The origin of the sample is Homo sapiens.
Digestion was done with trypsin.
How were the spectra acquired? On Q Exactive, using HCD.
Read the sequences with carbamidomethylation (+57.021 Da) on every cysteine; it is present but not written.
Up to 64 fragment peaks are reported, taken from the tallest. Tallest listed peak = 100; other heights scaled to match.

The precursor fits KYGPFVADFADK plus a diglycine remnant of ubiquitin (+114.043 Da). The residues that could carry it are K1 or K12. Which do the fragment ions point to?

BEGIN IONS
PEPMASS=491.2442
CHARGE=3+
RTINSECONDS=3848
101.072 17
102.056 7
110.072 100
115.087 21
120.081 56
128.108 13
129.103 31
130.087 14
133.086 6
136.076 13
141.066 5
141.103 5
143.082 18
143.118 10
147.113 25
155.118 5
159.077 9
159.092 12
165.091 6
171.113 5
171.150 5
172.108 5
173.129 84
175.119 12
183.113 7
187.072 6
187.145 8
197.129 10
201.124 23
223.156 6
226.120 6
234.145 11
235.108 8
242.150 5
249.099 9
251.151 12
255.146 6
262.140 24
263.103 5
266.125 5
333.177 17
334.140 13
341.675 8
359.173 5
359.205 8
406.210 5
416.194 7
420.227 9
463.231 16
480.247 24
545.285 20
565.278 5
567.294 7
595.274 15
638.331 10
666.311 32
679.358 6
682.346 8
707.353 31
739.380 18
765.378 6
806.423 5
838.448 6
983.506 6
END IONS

Evidence: y1 at 147.113, y6 at 666.311 and b5 at 707.353. Fits K1. Does not fit K12. So it is K1: K(+114.04)YGPFVADFADK.

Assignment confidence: near certain, 99%
Peaks accounted for:
120.081  immonium F
129.103  y1-18
130.087  y1-17
136.076  immonium Y
147.113  y1
262.140  y2
333.177  y3
334.140  internal-ADF
406.210  b2
463.231  b3
480.247  y4
595.274  y5
666.311  y6
679.358  a5
707.353  b5
765.378  y7
806.423  b6